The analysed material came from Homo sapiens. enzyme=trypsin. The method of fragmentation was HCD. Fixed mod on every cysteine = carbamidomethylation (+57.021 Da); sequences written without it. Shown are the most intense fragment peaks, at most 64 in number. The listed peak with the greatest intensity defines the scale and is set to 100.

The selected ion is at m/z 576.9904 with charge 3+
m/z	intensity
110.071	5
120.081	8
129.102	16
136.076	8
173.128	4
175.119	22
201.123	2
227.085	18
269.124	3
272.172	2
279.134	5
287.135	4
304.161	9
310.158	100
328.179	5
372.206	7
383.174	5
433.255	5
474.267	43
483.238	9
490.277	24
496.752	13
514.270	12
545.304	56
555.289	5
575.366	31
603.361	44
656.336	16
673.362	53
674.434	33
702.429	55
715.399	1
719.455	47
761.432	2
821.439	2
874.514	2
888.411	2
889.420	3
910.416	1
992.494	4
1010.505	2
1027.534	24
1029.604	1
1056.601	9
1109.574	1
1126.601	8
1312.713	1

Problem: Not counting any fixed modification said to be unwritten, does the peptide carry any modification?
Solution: Yes, report biotinylation on K7.

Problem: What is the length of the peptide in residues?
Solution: The peptide is 13 residues long.

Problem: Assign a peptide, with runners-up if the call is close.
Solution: RYIGIVK[Biotin]QAGLER 90%

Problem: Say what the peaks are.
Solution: Imm-Y at 136.08 | y1 at 175.12 | y2-NH3 at 287.14 | y2 at 304.16 | y6-H2O^2 at 328.18 | b3 at 433.26 | y4 at 474.27 | int(K[Biotin]Q) at 483.24 | b4 at 490.28 | y7^2 at 514.27 | y5 at 545.30 | y8-NH3^2 at 555.29 | a5 at 575.37 | b5 at 603.36 | y6-NH3 at 656.34 | y6 at 673.36 | a6 at 674.43 | b6 at 702.43 | y7-NH3 at 1010.51 | y7 at 1027.53 | b7 at 1056.60 | y8-NH3 at 1109.57 | y8 at 1126.60 | b10 at 1312.71